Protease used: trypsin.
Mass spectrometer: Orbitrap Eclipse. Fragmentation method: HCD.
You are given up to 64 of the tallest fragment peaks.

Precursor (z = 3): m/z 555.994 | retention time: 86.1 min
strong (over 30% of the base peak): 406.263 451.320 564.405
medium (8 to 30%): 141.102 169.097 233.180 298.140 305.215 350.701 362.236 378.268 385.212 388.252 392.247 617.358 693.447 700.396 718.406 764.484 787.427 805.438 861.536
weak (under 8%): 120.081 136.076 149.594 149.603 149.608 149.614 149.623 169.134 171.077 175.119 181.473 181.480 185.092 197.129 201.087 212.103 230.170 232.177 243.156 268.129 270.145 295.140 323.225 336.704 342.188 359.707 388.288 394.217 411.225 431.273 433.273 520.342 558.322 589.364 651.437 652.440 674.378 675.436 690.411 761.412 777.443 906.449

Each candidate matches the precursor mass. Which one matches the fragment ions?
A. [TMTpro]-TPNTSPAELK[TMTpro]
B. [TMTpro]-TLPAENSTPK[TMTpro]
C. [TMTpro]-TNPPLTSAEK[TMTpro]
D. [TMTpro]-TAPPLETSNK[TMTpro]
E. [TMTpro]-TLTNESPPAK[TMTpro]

A fits best. Matched b and y ions by option: 10 for A, 2 for B, 3 for C, 2 for D and 2 for E.

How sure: near certain, 99%
Peak assignments:
- y1, 451.320
- y2, 564.405
- y3, 693.447
- y4, 764.484
- y5, 861.536
- y5++, 431.273
- b1, 406.263
- b3, 617.358
- b4, 718.406
- b5, 805.438
- y3-H2O, 675.436
- b4-H2O, 700.396
- b5-H2O, 787.427
- a1, 378.268
- a3, 589.364
- a4, 690.411
- a5, 777.443
- int(PA-CO), 141.102
- int(PA), 169.097
- int(SP), 185.092
- int(AE), 201.087
- int(PN), 212.103
- int(PAE), 298.140
- int(PAEL), 411.225
- cleaved tag, 305.215